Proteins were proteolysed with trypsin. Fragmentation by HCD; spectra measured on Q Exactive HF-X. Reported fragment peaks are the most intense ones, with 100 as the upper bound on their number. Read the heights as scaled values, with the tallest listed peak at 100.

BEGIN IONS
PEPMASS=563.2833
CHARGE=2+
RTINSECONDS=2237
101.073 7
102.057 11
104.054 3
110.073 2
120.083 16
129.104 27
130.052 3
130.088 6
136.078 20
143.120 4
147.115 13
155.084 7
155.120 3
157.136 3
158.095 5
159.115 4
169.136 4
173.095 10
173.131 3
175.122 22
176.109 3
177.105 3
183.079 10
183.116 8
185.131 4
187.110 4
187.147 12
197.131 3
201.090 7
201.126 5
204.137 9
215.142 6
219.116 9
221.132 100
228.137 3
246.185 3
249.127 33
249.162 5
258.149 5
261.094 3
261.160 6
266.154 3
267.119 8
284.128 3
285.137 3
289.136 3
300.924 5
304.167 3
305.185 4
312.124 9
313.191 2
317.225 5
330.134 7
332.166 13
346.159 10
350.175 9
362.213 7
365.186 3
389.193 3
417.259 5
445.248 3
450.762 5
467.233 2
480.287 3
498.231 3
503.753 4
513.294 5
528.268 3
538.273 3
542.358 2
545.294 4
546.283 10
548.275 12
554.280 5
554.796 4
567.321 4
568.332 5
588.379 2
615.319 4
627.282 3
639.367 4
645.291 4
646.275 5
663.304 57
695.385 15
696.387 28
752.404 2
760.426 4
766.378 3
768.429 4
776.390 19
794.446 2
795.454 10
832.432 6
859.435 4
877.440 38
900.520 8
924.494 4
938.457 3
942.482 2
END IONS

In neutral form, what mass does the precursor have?
1124.552 Da, i.e. (m/z − 1.00728) × 2.

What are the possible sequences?
  TFTIN[Deamidated]GETNK (99%)

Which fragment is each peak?
y1 = 147.115 | y2 = 261.160 | y3 = 362.213 | y5 = 548.275 | y6 = 663.304 | y7 = 776.390 | y8 = 877.440 | b2 = 249.127 | b3 = 350.175 | y1-H2O = 129.104 | y1-NH3 = 130.088 | y6-H2O = 645.291 | y6-NH3 = 646.275 | y8-H2O = 859.435 | y9-H2O^2 = 503.753 | b3-H2O = 332.166 | b4-H2O = 445.248 | a2 = 221.132 | precursor-H2O^2 = 554.280 | internal-TI-CO = 187.147 | internal-TI-H2O = 197.131 | internal-TI = 215.142 | imm. E = 102.057 | imm. F = 120.083

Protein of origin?
Phage tail protein (CNY62_02440, A0A1D2K9D6, Brochothrix thermosphacta), residues 23 to 32.

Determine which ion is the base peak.
Ion: a2. m/z: 221.132. Corresponds to the first 2 residues (TF), charge 1+, minus CO.